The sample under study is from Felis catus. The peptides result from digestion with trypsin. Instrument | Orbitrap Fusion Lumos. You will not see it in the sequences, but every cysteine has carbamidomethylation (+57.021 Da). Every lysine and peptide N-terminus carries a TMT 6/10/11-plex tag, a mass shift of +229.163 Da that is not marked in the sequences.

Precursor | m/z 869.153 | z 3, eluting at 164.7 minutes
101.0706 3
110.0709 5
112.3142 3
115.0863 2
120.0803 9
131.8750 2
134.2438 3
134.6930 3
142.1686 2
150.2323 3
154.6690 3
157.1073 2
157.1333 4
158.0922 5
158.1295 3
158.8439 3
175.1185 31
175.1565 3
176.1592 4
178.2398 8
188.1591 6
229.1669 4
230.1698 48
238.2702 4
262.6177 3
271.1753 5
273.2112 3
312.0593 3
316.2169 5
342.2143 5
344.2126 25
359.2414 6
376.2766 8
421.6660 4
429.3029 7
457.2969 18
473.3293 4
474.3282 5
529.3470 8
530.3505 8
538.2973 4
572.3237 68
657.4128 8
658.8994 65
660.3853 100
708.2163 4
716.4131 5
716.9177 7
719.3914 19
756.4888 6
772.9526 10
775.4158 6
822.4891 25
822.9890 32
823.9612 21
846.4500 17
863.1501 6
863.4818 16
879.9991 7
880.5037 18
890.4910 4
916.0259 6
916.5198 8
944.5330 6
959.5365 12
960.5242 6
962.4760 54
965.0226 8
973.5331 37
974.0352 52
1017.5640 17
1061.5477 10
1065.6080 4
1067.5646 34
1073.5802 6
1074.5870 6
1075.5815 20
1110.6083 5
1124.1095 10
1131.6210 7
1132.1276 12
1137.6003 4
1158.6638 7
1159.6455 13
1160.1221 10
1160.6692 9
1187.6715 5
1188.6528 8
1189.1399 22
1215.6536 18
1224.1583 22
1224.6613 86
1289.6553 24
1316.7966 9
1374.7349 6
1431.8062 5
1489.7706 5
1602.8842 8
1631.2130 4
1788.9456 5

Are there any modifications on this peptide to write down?
No modifications to list.

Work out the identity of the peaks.
175.1185 y(1) +R, 359.2414 y(3) +AI, 529.3470 y(5) +GI, 660.3853 y(6) +M, 775.4158 y(7) +D, 846.4500 y(8) +A, 959.5365 y(9) +L, 1316.7966 y(10) +K, 658.8994 y(10) 2+, 1431.8062 y(11) +D, 716.4131 y(11) 2+, 772.9526 y(12) 2+ +L, 822.4891 y(13) 2+ +V, 879.9991 y(14) 2+ +D, 1017.5640 y(16) 2+ +FQ, 1131.6210 y(18) 2+ +LD, 344.2126 b(1) +N, 457.2969 b(2) +L, 572.3237 b(3) +D, 719.3914 b(4) +F, 962.4760 b(6) +QD, 1061.5477 b(7) +V, 1289.6553 b(9) +LD, 823.9612 b(10) 2+ +K, 880.5037 b(11) 2+ +L, 916.0259 b(12) 2+ +A, 973.5331 b(13) 2+ +D, 1067.5646 b(15) 2+ +MG, 1124.1095 b(16) 2+ +I, 157.1073 y(1)-H2O, 158.0922 y(1)-NH3, 271.1753 y(2)-NH3, 342.2143 y(3)-NH3, 965.0226 b(13)-NH3 2+, 316.2169 a(1), 429.3029 a(2), 863.1501 parent-H2O 3+, 863.4818 parent-NH3 3+, 657.4128 internal-DKLA, 101.0706 imm(Q), 120.0803 imm(F), 230.1698 whole tag, 716.9177 y(11) 2+ iso1, 822.9890 y(13) 2+ iso1, 916.5198 b(12) 2+ iso1, 974.0352 b(13) 2+ iso1, 1132.1276 y(18) 2+ iso1

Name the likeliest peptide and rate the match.
1) NLDFQDVLDKLADMGIAIR [0.99]

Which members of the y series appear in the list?
y1, y3, y5, y6, y7, y8, y9, y10, y11, y12, y13, y14, y16 and y18.